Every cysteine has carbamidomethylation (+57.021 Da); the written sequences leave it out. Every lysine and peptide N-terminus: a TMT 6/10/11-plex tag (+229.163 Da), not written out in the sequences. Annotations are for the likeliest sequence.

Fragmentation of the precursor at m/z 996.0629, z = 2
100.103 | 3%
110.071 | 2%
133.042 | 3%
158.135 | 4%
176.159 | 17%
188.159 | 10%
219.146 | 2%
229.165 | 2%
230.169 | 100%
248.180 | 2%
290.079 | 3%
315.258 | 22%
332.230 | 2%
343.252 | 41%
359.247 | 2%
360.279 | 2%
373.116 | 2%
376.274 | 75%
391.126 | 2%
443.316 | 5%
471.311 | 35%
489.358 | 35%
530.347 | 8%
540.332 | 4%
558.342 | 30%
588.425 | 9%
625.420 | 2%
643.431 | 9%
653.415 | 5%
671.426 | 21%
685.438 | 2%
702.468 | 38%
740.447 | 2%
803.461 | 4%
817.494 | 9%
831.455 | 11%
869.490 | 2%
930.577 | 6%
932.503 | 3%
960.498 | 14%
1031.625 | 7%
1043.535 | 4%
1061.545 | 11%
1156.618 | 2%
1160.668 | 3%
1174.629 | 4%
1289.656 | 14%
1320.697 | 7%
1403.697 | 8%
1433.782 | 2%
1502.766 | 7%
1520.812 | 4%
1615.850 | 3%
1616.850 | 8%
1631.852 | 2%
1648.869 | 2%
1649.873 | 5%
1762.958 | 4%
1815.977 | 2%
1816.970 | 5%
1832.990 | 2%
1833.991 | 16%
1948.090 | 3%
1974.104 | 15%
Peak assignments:
mz,ion
133.042,immonium C(cam)
230.169,whole tag
290.079,internal CE
315.258,a(1)+
343.252,b(1)+
359.247,y(1)-NH3+
373.116,internal CET-H2O
376.274,y(1)+
391.126,internal CET
443.316,a(2)+
471.311,b(2)+
489.358,y(2)+
530.347,a(3)+
540.332,b(3)-H2O+
558.342,b(3)+
588.425,y(3)+
643.431,a(4)+
653.415,b(4)-H2O+
671.426,b(4)+
685.438,y(4)-NH3+
702.468,y(4)+
803.461,a(5)+
817.494,y(5)+
831.455,b(5)+
930.577,y(6)+
932.503,a(6)+
960.498,b(6)+
1031.625,y(7)+
1043.535,b(7)-H2O+
1061.545,b(7)+
1156.618,b(8)-H2O+
1160.668,y(8)+
1174.629,b(8)+
1289.656,b(9)+
1320.697,y(9)+
1403.697,b(10)+
1433.782,y(10)+
1502.766,b(11)+
1520.812,y(11)+
1615.850,b(12)+
1631.852,y(12)-NH3+
1648.869,y(12)+
Proposed peptide: LQSICETLDNVIK (0.99)
Modified residues: only the fixed ones
Precursor error: -3.1 ppm
Matched intensity: 84%
Cleavages seen: 12 of 12
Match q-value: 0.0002
Taxon: Nematostella vectensis
Order taken from the database: none

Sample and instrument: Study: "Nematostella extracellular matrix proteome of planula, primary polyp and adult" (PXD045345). Biological source: Nematostella vectensis. Experimental condition: material: decellularized mesoglea (extracellular matrix). enzyme=trypsin. The experiment used Q Exactive as its mass spectrometer.